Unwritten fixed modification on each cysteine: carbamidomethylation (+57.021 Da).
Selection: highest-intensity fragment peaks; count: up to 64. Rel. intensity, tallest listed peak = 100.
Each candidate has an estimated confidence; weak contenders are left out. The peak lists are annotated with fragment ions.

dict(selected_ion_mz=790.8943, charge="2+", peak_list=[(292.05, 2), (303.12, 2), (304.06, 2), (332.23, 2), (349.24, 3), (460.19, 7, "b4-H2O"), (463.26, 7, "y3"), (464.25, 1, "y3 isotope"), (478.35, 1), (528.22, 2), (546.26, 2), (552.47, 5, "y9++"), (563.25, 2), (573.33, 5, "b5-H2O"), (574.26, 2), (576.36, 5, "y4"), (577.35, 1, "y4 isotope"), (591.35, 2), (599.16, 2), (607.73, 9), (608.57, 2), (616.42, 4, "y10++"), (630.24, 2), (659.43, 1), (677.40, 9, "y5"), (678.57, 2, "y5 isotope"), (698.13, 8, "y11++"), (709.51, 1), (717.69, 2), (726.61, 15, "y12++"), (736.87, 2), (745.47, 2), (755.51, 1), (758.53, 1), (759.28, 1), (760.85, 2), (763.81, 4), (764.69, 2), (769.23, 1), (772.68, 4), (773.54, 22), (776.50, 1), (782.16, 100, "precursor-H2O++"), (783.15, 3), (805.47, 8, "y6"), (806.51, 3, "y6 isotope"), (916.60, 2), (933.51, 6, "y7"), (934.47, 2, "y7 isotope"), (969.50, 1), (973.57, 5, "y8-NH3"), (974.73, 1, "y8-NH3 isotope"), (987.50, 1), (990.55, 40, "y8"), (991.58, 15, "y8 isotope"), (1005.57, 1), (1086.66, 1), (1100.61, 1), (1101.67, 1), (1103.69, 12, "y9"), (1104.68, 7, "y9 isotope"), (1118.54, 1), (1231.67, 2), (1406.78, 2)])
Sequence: EGYQLGQQTLCKR, 99%
Theoretical neutral mass: 1579.7777 Da
Precursor mass error: -2.3 ppm
Share of listed intensity explained: 73%
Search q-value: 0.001
Taxon: Mus musculus
Measured neutral mass: 1579.774 Da
Order not fixed by the main ion series: C11-R13

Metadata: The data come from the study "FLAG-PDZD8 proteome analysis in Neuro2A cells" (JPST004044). Source species: Mus musculus. enzyme=trypsin. Note that the instrument was LTQ Orbitrap. Fragment masses are of low resolution, good to about 0.5 m/z.